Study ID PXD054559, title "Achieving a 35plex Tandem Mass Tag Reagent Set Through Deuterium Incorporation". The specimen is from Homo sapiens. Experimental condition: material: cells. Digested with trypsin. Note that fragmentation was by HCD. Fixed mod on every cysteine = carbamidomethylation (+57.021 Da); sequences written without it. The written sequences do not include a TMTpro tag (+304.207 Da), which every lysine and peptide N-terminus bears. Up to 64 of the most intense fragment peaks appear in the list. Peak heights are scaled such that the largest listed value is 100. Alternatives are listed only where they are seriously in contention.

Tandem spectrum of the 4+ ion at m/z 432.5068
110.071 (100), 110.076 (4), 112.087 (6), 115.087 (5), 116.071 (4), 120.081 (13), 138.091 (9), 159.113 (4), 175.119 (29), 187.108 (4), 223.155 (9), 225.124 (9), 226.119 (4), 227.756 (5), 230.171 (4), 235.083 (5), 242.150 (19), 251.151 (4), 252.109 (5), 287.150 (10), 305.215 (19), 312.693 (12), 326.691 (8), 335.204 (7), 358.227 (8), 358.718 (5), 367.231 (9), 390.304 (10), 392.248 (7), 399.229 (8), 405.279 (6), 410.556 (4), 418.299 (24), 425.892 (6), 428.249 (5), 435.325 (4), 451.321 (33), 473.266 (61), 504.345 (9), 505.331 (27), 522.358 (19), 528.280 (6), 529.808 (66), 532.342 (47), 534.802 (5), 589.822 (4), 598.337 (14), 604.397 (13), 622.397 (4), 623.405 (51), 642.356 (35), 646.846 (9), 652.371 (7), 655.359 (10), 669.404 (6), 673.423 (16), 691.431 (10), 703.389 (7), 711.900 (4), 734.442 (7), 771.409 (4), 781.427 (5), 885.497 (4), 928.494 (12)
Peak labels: 175.119 is y1; 642.356 is y5; 473.266 is y7++; 529.808 is y8++; 598.337 is y9++; 399.229 is y9+++; 655.359 is y10++; 418.299 is b1; 532.342 is b2; 669.404 is b3; 335.204 is b3++; 528.280 is y4-NH3; 781.427 is y6-NH3; 928.494 is y7-NH3; 589.822 is y9-NH3++; 646.846 is y10-NH3++; 652.371 is b3-NH3; 326.691 is b3-NH3++; 390.304 is a1; 504.345 is a2; 428.249 is parent-NH3++++; 223.155 is internal HI-CO; 226.119 is internal PQ; 242.150 is internal QI; 251.151 is internal HI; 252.109 is internal NH; 110.071 is immonium H; 112.087 is immonium R-NH3; 120.081 is immonium F; 305.215 is whole tag
Proposed sequence: LNHIFRPQIER [high]
Mods: only the fixed ones
Formula: C72[13C]7H128N22[15N]2O19
Source protein: Biorientation of chromosomes in cell division protein 1 (BOD1, Q96IK1)
Protein's organism: Homo sapiens
Observed mass: 1725.998 Da
Order not fixed by the main ion series: F5-R6, P7-E10